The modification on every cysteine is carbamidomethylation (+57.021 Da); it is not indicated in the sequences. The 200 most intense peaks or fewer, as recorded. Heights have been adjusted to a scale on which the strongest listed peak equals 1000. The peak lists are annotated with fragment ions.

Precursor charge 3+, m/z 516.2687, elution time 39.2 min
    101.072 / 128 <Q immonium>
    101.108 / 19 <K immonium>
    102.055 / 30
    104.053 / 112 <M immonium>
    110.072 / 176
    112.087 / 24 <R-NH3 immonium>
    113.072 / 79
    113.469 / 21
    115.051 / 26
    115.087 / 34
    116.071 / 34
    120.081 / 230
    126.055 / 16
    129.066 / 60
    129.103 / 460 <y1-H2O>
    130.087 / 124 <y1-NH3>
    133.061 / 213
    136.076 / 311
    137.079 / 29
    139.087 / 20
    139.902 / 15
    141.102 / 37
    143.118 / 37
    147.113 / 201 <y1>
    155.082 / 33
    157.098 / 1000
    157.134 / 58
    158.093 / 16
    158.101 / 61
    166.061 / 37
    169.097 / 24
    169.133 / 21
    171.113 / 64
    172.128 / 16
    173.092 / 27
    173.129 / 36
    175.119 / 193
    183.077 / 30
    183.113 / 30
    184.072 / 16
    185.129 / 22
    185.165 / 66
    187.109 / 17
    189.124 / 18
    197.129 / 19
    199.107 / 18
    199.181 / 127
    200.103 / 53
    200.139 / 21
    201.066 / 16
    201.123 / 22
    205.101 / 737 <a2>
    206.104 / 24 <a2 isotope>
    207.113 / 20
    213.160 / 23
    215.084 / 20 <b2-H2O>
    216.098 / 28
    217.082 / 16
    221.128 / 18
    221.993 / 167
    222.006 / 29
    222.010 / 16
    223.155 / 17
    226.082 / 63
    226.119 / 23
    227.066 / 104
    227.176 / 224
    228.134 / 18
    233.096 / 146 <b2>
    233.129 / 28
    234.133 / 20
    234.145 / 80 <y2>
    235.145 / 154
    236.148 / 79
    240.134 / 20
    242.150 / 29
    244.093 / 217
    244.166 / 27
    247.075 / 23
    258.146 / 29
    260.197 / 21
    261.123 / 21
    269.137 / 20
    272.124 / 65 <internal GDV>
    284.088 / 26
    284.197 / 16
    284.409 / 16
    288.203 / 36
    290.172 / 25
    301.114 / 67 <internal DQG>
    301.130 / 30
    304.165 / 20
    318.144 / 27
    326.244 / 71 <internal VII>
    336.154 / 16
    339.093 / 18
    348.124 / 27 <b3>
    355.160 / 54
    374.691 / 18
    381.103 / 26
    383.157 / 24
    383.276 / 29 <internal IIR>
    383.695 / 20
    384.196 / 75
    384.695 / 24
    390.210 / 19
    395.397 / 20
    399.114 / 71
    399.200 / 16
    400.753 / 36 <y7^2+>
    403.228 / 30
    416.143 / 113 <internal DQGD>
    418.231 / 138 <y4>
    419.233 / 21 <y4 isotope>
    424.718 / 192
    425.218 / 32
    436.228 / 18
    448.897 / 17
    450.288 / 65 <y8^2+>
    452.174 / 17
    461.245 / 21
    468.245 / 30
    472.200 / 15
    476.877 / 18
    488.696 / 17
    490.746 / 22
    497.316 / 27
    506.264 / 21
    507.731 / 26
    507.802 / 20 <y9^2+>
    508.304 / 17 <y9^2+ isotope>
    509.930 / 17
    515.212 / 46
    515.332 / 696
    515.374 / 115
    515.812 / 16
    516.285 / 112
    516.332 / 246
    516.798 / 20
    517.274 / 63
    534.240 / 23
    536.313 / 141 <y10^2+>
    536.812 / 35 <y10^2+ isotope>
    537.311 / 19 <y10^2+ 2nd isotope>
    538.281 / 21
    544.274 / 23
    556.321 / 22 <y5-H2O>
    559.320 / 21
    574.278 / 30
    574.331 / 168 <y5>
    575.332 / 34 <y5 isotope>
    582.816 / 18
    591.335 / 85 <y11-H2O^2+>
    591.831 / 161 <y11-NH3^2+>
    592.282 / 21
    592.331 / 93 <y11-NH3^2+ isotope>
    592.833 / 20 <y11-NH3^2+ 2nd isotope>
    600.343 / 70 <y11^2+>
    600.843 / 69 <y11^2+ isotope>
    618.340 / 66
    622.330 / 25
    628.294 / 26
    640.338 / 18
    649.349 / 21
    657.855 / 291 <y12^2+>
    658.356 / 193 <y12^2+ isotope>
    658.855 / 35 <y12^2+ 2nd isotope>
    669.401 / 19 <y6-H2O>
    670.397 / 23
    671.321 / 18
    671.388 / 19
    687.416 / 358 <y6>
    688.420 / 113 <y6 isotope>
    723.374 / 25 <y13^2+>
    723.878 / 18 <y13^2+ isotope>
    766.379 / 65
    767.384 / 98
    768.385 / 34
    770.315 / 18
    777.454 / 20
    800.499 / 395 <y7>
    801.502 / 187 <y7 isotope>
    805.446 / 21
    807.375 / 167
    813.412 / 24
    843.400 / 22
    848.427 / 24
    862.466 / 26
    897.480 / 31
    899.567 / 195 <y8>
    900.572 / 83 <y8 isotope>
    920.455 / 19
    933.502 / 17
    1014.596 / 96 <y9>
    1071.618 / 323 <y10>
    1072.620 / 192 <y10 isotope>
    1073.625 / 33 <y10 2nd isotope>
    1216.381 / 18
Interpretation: TMDQGDVIIRPSSK [0.99]
PTMs: none | Calculated mass: 1545.7821 Da | Protein match: Transcription elongation factor SPT6 (SUPT6H, Q7KZ85) | Protein's organism: Homo sapiens | Neutral mass: 1545.784 Da | Order not fixed by the main ion series: P11-S12

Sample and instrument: The material is from Homo sapiens. Conditions of this sample: material: bladder tissue; method: LC-MS/MS, Q Exactive HF. Fragmented using HCD.